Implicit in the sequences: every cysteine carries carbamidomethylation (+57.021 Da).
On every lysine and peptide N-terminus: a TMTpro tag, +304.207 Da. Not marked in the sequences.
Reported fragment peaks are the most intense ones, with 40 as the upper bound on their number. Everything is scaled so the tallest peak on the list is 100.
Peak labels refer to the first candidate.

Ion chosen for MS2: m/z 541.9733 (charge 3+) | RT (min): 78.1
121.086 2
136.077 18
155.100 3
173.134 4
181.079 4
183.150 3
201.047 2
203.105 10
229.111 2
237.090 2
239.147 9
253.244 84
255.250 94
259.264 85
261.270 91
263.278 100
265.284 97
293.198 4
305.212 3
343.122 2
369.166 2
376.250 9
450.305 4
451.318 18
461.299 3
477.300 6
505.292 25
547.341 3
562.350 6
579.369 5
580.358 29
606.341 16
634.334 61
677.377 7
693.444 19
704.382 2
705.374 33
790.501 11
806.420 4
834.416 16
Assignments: cleaved tag = 305.212; b1 = 376.250; y1 = 451.318; a2 = 477.300; b2 = 505.292; y2-H2O = 562.350; y2 = 580.358; a3 = 606.341; b3 = 634.334; a4 = 677.377; y3 = 693.444; b4 = 705.374; y4 = 790.501; a5 = 806.420; b5 = 834.416
Sequences that fit:
#1 AEEAEPLEK, probability 99%
Theoretical neutral mass: 1622.9012 Da | Matched intensity: 29% | Backbone bonds with an ion: 8 of 8 | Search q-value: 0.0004 | Residues the ladder does not order: none

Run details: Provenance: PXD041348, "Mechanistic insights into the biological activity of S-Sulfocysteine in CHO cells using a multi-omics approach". Sample source (organism): Cricetulus griseus. Experimental condition: run type: fraction series; strain: CHO-K1 GS; material: cells; extract: tryptic peptides, high pH reversed-phase fraction; fraction: fraction 1. Digest: trypsin. Run on timsTOF Pro.